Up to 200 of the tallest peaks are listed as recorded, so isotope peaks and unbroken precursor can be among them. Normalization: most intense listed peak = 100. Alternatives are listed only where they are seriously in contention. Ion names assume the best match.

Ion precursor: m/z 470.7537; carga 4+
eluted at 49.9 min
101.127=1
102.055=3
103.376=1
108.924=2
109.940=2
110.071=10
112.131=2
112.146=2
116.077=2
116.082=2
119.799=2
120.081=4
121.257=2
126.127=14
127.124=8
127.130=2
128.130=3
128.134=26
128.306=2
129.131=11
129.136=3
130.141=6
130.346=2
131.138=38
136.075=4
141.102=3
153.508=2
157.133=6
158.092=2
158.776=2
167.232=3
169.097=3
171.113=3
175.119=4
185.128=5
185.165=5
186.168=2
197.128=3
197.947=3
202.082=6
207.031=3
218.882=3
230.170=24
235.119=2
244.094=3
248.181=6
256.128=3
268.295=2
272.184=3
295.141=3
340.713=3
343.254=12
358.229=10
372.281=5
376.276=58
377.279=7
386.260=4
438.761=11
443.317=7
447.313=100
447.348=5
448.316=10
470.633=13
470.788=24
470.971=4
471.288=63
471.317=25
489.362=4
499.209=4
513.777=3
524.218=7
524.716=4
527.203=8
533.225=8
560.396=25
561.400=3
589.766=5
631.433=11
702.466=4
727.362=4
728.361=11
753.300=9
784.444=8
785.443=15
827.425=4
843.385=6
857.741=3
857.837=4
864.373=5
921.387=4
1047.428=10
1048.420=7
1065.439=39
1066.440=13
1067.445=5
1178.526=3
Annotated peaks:
- y1 +K(tmt), 376.28
- y2 +A, 447.31
- y3 +L, 560.40
- y4 +A, 631.43
- y5 +A, 702.47
- b2 +SN, 202.08
- b5 +MGH, 527.20
- b7 +PE, 753.30
- b9 +PA, 921.39
- b11 +SG, 1065.44
- b11^2+, 533.23
- b12 +L, 1178.53
- b12^2+, 589.77
- b11-H2O, 1047.43
- b11-H2O^2+, 524.22
- a5, 499.21
- int PA-CO, 141.10
- int LA-CO, 157.13
- int PA, 169.10
- int GL, 171.11
- int LA, 185.13
- int HP, 235.12
- int PAS, 256.13
- imm(E), 102.06
- imm(H), 110.07
- whole tag, 230.17
- tag reporter, 126.13
- tag reporter, 127.12
- tag reporter, 127.13
- tag reporter, 128.13
- tag reporter, 128.13
- tag reporter, 129.13
- tag reporter, 129.14
- tag reporter, 130.14
- tag reporter, 131.14
- y1 13C, 377.28
- y2 13C, 448.32
- b11-H2O^2+ 13C, 524.72
- y3 13C, 561.40
- b11 13C, 1066.44
- b11 13C2, 1067.45
Peptide candidates: {"SNMGHPEPASGLAALAK(tmt)": "99%"}
Elemental formula: C78[13C]4H135N22[15N]O25S
Stretches of unproven order: S1-N2, M3-H5, P6-E7, P8-A9, S10-G11

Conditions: Sampled organism(s): Felis catus. Experimental condition: material: kidney medulla. The sample was digested using trypsin. Data were collected on Orbitrap Fusion Lumos.